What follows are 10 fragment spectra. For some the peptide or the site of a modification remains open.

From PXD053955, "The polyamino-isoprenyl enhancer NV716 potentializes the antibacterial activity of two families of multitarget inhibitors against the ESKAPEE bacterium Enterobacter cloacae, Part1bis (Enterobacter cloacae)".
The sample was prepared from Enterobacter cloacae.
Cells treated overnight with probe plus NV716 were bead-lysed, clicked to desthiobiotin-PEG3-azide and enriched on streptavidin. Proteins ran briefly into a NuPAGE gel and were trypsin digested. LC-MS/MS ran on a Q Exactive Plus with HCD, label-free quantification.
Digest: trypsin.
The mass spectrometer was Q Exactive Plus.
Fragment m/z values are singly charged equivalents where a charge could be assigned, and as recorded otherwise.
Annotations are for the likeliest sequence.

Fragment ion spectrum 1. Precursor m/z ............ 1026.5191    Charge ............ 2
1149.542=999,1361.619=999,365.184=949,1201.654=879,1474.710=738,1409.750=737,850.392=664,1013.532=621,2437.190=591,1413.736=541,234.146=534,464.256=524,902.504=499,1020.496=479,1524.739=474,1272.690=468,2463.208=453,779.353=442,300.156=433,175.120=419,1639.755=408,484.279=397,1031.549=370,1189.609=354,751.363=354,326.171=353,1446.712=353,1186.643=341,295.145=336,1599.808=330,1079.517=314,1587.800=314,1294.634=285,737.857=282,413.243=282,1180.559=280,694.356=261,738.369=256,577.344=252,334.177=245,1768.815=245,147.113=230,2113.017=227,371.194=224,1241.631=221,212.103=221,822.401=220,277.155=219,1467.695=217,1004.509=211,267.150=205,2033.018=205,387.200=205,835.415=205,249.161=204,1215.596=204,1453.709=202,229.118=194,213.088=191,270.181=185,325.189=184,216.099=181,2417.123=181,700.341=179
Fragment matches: y1 at 147.113 | y2 at 234.146 | y3 at 365.184 | y4 at 464.256 | y5 at 577.344 | y8 at 902.504 | y9 at 1031.549 | y11 at 1201.654 | y12 at 1272.690 | y13 at 1409.750 | b2 at 295.145 | b6 at 779.353 | b7 at 850.392 | b9 at 1020.496 | b10 at 1149.542 | b12 at 1361.619 | b13 at 1474.710 | b13++ at 737.857 | b14 at 1587.800 | y9-H2O at 1013.532 | a2 at 267.150 | a6 at 751.363 | a7 at 822.401 | a13 at 1446.712 | int PD at 213.088 | int DI at 229.118 | int GIE at 300.156 | int PDI at 326.171 | int AGIE at 371.194
Top candidate: FFAFEHAGIEPDIIVMSK at M+1, confident, 99%

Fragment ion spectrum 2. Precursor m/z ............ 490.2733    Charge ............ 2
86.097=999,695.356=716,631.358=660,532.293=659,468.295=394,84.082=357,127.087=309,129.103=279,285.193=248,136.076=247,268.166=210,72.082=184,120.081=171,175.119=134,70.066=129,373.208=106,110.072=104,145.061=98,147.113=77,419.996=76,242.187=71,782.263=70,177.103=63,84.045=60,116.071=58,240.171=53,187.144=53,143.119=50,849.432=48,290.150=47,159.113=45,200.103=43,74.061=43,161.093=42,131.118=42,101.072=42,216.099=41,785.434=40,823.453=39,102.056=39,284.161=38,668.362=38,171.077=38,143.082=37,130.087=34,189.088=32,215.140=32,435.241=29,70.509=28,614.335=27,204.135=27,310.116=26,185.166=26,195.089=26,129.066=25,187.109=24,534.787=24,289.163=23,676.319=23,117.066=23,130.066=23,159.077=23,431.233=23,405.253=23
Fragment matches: y1 at 175.119 | y3 at 435.241 | y4 at 532.293 | y5 at 695.356 | b2 at 285.193 | y4-CH4SO at 468.295 | y5-CH4SO at 631.358 | y6-NH3 at 849.432 | b2-NH3 at 268.166 | b3-NH3 at 431.233 | Imm-P at 70.066 | Imm-L/I at 86.097 | Imm-Y at 136.076
Top candidate: LK(carb)YPLM(ox)R, probable, 85%; alternatively none of these, unlikely, 15%

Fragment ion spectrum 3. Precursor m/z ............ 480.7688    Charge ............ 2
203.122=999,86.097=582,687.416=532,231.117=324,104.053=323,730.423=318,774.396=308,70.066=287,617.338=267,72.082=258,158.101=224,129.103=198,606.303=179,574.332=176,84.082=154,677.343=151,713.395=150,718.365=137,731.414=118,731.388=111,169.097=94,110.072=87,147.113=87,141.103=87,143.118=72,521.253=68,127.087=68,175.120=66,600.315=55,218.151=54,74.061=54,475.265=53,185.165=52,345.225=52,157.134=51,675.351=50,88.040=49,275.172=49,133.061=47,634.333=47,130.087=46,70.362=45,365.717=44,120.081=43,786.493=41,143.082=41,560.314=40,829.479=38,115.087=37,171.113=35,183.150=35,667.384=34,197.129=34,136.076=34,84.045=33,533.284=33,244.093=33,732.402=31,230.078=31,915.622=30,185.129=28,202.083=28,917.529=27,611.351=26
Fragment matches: y1 at 147.113 | y2 at 218.151 | y3 at 275.172 | y5 at 560.314 | y6 at 617.338 | y7 at 730.423 | y7++ at 365.717 | b2 at 231.117 | y1-H2O at 129.103 | y1-NH3 at 130.087 | y6-NH3 at 600.315 | y7-NH3 at 713.395 | a2 at 203.122 | int IG-CO at 143.118 | int IG at 171.113 | Imm-V at 72.082 | Imm-K-NH3 at 84.082 | Imm-L/I at 86.097 | Imm-M at 104.053
Top candidate: MVIGNK(carb)GAK, probable, 90%

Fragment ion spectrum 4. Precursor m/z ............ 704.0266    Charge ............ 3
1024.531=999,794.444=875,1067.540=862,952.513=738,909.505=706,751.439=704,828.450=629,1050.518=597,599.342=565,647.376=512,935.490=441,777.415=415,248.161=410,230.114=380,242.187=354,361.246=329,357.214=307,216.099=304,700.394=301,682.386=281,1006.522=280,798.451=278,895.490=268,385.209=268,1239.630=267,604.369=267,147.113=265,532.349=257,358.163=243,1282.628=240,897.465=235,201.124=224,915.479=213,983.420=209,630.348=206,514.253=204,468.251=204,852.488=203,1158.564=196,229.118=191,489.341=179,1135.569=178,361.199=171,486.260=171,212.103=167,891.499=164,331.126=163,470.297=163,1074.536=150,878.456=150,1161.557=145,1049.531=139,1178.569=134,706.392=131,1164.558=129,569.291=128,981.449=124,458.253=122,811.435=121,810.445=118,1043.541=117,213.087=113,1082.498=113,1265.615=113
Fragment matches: y1 at 147.113 | y2 at 248.161 | y3 at 361.246 | y4 at 532.349 | y5 at 647.376 | y6 at 794.444 | y7 at 895.490 | y8 at 952.513 | y9 at 1067.540 | y11 at 1282.628 | b2 at 242.187 | b3 at 357.214 | b4 at 470.297 | b5 at 599.342 | b6 at 700.394 | b7 at 828.450 | b8 at 915.479 | b9 at 1043.541 | b10 at 1158.564 | y5-NH3 at 630.348 | y6-NH3 at 777.415 | y7-NH3 at 878.456 | y8-NH3 at 935.490 | y8-NH3++ at 468.251 | y9-H2O at 1049.531 | y9-NH3 at 1050.518 | y10-NH3 at 1178.569 | y11-NH3 at 1265.615 | b6-H2O at 682.386 | b7-H2O at 810.445 | b8-H2O at 897.465 | int DL-CO at 201.124 | int TQ-H2O at 212.103 | int QS at 216.099 | int DL at 229.118 | int TQ at 230.114 | int SQD at 331.126 | int DLE at 358.163 | int KDLE at 486.260
Top candidate: LKDLETQSQDGTFDK(carb)LTK, probable, 90%

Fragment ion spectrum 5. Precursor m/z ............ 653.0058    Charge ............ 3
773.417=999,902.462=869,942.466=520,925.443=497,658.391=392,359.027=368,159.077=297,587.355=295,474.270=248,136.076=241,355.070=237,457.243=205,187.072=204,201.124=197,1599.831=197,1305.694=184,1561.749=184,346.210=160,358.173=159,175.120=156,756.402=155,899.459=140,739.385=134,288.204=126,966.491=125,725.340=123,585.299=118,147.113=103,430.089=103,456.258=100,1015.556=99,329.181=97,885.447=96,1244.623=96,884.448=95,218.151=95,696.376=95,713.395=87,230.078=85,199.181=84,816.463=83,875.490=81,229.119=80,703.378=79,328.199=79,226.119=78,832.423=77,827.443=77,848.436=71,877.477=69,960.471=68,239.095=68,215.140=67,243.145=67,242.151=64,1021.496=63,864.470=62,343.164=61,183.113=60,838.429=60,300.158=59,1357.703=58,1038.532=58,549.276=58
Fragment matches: y1 at 147.113 | y2 at 218.151 | y3 at 346.210 | y4 at 474.270 | y5 at 587.355 | y6 at 658.391 | y7 at 773.417 | y8 at 902.462 | y9 at 1015.556 | y11 at 1244.623 | y12 at 1357.703 | y14 at 1599.831 | b2 at 187.072 | b3 at 358.173 | b6 at 713.395 | b7 at 827.443 | b8 at 942.466 | y2-NH3 at 201.124 | y3-H2O at 328.199 | y3-NH3 at 329.181 | y4-H2O at 456.258 | y4-NH3 at 457.243 | y7-NH3 at 756.402 | y8-H2O at 884.448 | y8-NH3 at 885.447 | b6-NH3 at 696.376 | b8-NH3 at 925.443 | b9-NH3 at 1038.532 | a2 at 159.077 | int DL at 229.119 | int ND at 230.078 | int LQ at 242.151 | int AK(carb) at 243.145 | int DAL at 300.158 | int LND at 343.164
Top candidate: DAK(carb)NKLNDLEDALQQAK, probable, 85%; alternatively none of these, unlikely, 15%

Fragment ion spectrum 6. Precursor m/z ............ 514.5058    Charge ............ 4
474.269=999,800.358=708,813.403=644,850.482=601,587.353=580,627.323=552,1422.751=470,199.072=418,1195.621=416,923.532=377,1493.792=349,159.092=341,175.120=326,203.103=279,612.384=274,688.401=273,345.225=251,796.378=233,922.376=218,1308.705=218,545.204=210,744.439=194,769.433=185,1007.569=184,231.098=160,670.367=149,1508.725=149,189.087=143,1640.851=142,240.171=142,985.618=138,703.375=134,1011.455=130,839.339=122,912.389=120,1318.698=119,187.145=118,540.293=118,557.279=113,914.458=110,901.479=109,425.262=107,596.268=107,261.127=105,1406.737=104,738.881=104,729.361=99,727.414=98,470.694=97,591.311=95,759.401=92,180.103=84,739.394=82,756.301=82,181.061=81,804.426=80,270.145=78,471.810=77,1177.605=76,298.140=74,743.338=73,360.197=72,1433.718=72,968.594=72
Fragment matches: y7 at 729.361 | y11 at 1195.621 | y12 at 1308.705 | y13 at 1422.751 | y14 at 1493.792 | y15 at 1640.851 | y11-H2O at 1177.605 | y13-NH3++ at 703.375 | y14-NH3++ at 738.881 | b6-NH3 at 545.204
Top candidate: NN(deam)GGAFANINRPVSGATHEK, unlikely, 30%; alternatively none of these, likely, 70%

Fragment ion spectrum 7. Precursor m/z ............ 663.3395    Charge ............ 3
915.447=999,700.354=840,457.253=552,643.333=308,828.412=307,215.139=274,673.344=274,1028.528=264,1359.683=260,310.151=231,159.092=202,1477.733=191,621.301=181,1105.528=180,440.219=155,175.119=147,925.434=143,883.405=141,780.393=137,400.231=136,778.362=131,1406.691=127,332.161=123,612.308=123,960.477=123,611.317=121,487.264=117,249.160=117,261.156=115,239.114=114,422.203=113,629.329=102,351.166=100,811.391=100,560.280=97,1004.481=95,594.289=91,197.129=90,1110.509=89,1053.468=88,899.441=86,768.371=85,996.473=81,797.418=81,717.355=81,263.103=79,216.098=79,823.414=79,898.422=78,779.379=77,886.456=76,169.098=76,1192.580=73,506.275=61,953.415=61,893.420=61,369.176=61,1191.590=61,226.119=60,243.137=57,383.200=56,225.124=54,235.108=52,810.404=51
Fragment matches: y1 at 175.119 | y3 at 400.231 | y4 at 457.253 | y5 at 643.333 | y6 at 700.354 | y7 at 828.412 | y8 at 915.447 | y9 at 1028.528 | y10 at 1191.590 | y12 at 1359.683 | b2 at 243.137 | b6 at 629.329 | b8 at 797.418 | b9 at 960.477 | b13++ at 673.344 | y7-NH3 at 811.391 | y8-NH3 at 898.422 | b2-H2O at 225.124 | b4-H2O at 369.176 | b5-H2O at 440.219 | b6-H2O at 611.317 | b8-NH3 at 780.393 | a2 at 215.139 | int PA at 169.098 | int SQ at 216.098 | int PQ at 226.119 | int AY at 235.108 | int PAY at 332.161 | Imm-W at 159.092
Top candidate: EIGSAK(carb)PAYISQGWGPQR, probable, 90%

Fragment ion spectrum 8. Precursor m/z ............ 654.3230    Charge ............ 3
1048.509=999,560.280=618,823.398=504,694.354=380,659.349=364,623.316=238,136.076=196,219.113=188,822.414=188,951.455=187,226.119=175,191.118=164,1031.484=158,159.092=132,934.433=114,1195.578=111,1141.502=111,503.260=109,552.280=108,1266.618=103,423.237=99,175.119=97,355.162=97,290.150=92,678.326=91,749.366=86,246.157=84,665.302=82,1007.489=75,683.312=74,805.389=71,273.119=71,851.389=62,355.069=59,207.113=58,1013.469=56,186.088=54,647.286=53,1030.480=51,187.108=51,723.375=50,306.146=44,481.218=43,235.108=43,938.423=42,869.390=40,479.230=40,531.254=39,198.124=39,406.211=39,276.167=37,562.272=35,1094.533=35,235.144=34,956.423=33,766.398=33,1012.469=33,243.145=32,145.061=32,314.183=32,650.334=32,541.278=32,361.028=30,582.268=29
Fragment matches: y1 at 175.119 | y5 at 665.302 | y8 at 1048.509 | y9++ at 560.280 | y10 at 1266.618 | b2 at 186.088 | b3 at 314.183 | b5++ at 290.150 | y5-H2O at 647.286 | y8-NH3 at 1031.484 | b5-NH3 at 562.272 | b7-H2O at 823.398
Top candidate: ANKHQDFANRLTEEMR at M+1, confident, 98%

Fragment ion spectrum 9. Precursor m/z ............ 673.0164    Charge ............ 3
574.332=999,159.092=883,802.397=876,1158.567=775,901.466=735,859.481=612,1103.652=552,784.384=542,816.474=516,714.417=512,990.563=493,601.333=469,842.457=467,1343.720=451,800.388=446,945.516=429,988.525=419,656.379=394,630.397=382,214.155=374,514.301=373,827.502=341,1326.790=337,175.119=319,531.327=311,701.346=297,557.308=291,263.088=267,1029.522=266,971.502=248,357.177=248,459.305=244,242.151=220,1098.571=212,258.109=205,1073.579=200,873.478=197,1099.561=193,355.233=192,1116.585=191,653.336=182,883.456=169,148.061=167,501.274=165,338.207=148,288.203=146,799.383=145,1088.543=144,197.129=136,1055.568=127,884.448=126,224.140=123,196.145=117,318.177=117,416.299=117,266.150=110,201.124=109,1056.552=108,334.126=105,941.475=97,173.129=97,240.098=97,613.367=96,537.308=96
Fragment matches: y1 at 175.119 | y2 at 288.203 | y3 at 459.305 | y4 at 574.332 | y6 at 859.481 | y7 at 988.525 | y8 at 1116.585 | b6 at 701.346 | b7 at 802.397 | b8 at 901.466 | b9 at 1029.522 | b10 at 1158.567 | y4-NH3 at 557.308 | y5-NH3 at 656.379 | y6-NH3 at 842.457 | y7-NH3 at 971.502 | y8-H2O at 1098.571 | y8-NH3 at 1099.561 | b7-H2O at 784.384 | b8-H2O at 883.456 | int TV-CO at 173.129 | int TV at 201.124 | int QE-H2O at 240.098 | int QE at 258.109 | int VQE at 357.177 | Imm-W at 159.092
Top candidate: KLNTEDTVQEWVDK(carb)IR, probable, 90%

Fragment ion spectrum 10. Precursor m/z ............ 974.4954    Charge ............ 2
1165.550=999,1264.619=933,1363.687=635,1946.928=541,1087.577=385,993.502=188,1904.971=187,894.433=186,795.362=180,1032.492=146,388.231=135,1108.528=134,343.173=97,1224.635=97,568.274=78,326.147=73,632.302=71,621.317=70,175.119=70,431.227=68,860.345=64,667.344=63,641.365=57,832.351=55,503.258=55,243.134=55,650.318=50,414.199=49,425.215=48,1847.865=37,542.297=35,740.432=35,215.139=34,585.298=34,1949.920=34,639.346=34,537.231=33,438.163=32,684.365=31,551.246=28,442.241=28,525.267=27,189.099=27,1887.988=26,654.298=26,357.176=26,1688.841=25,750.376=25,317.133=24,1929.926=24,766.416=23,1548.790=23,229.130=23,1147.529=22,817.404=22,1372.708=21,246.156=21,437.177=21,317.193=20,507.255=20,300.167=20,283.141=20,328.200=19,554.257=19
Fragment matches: y1 at 175.119 | y2 at 246.156 | y3 at 317.193 | y4 at 388.231 | y5 at 503.258 | y6 at 632.302 | y7 at 795.362 | y8 at 894.433 | y9 at 993.502 | y10 at 1108.528 | y11 at 1165.550 | y12 at 1264.619 | y13 at 1363.687 | b2 at 243.134 | b3 at 357.176 | b4 at 414.199 | b5 at 585.298 | b6 at 684.365 | y2-NH3 at 229.130 | y3-NH3 at 300.167 | y11-H2O at 1147.529 | y16-NH3 at 1688.841 | b5-NH3 at 568.274 | b6-NH3 at 667.344 | b7-NH3 at 766.416 | a2 at 215.139 | int GK(carb)V at 328.200 | int NGK(carb) at 343.173 | int NGK(carb)V at 442.241
Top candidate: LENGK(carb)VVGDVVYEDAAAR, probable, 90%